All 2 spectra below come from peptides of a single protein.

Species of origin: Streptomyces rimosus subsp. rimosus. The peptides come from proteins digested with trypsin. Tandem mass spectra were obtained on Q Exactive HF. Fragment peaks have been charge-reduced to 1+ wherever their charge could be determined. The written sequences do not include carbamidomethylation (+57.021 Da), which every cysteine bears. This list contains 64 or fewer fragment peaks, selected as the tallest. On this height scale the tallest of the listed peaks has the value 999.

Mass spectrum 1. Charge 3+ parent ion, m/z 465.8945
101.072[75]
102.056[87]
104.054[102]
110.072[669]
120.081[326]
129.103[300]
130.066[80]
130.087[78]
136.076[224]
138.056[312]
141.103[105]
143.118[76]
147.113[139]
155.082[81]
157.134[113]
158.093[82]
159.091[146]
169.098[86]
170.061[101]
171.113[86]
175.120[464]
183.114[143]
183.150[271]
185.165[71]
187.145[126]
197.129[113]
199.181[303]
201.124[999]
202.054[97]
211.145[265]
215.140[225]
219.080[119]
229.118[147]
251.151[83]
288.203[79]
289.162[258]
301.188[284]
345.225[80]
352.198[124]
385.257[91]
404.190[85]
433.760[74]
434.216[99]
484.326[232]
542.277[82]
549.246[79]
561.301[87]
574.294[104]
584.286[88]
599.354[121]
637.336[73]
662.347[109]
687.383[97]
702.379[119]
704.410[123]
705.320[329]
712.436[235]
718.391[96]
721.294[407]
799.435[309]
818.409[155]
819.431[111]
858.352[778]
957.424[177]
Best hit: DLPLVHGDDVCR 0.99
Fragment matches:
- a2+, 201.124
- y7+, 858.352
- Imm-H, 110.072
- y1+, 175.120
- y6+, 721.294
- y8+, 957.424
- b2+, 229.118
- y3+, 434.216
- y10++, 584.286
- y1-NH3+, 158.093
- y4+, 549.246

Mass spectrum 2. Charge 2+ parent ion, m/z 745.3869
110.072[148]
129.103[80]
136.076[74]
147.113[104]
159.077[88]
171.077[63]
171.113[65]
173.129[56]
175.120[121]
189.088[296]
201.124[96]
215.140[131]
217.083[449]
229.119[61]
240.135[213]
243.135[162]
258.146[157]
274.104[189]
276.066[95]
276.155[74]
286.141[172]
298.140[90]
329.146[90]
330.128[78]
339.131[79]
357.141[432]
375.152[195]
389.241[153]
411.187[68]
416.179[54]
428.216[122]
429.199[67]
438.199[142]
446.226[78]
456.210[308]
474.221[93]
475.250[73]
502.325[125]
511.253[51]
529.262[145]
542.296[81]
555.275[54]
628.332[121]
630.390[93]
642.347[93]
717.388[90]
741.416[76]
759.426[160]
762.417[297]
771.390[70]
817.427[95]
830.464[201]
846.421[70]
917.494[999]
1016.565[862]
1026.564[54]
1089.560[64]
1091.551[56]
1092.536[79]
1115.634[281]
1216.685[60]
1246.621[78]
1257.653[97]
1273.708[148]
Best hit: SEGTVVSAEQLLEK 0.90
Fragment matches:
- y8+, 917.494
- y9+, 1016.565
- b2+, 217.083
- b4-H2O+, 357.141
- b5-H2O+, 456.210
- a2+, 189.088
- y10+, 1115.634
- y7+, 830.464
- b4+, 375.152
- b3+, 274.104
- int. LE, 243.135
- y6+, 759.426
- y2-H2O+, 258.146
- y3+, 389.241
- y12+, 1273.708
- int. LE-CO, 215.140
- y4+, 502.325
- y1+, 147.113
- int. TV, 201.124
- b5+, 474.221
- y5+, 630.390
- int. AEQ, 329.146
- int. GT, 159.077
- y1-H2O+, 129.103
- a5+, 446.226
- y6-H2O+, 741.416
- y2+, 276.155
- y11+, 1216.685
- int. TV-CO, 173.129
- b6-H2O+, 555.275
- int. SAEQ, 416.179

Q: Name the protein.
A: Transcriptional regulatory protein TcrA (tcrA1, A0ABY3YWN1).

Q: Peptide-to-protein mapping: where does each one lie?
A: DLPLVHGDDVCR (53-64), SEGTVVSAEQLLEK (164-177).

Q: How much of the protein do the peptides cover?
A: Covered residues: 26/217 (12%).